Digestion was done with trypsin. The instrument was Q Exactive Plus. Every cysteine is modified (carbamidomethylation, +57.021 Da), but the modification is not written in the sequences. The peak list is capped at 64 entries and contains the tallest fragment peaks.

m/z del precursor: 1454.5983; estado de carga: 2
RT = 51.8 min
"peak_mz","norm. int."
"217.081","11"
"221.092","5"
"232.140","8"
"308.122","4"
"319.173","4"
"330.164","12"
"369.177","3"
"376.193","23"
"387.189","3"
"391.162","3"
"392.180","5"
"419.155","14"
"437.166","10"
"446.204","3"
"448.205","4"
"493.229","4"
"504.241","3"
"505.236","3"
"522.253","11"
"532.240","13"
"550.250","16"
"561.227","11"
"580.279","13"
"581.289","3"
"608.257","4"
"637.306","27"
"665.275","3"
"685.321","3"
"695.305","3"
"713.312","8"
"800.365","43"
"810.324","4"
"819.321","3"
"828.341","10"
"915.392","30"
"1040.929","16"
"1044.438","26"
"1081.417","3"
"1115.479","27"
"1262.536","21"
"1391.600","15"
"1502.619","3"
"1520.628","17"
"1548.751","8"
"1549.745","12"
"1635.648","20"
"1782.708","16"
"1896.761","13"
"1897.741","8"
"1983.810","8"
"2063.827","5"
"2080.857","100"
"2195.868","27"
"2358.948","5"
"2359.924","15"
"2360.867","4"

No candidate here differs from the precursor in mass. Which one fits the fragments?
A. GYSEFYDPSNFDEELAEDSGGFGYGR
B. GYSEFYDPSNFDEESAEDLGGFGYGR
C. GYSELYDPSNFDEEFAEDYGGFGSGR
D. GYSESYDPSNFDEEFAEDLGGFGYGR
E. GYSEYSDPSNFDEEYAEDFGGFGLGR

Candidate C.

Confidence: 0.99
Fragment assignments: 217.081 internal SE | 221.092 b2 | 232.140 y2 | 308.122 b3 | 319.173 y3 | 330.164 internal SEL | 376.193 y4 | 392.180 internal LYD | 419.155 b4-H2O | 437.166 b4 | 446.204 internal PSNF | 493.229 internal YSEL | 522.253 a5 | 532.240 b5-H2O | 550.250 b5 | 561.227 internal PSNFD | 580.279 y6 | 637.306 y7 | 685.321 a6 | 695.305 b6-H2O | 713.312 b6 | 800.365 y8 | 810.324 b7-H2O | 828.341 b7 | 915.392 y9 | 1040.929 y19++ | 1044.438 y10 | 1115.479 y11 | 1262.536 y12 | 1391.600 y13 | 1502.619 y14-H2O | 1520.628 y14 | 1635.648 y15 | 1782.708 y16 | 1896.761 y17 | 1983.810 y18 | 2063.827 y19-NH3 | 2080.857 y19 | 2195.868 y20 | 2358.948 y21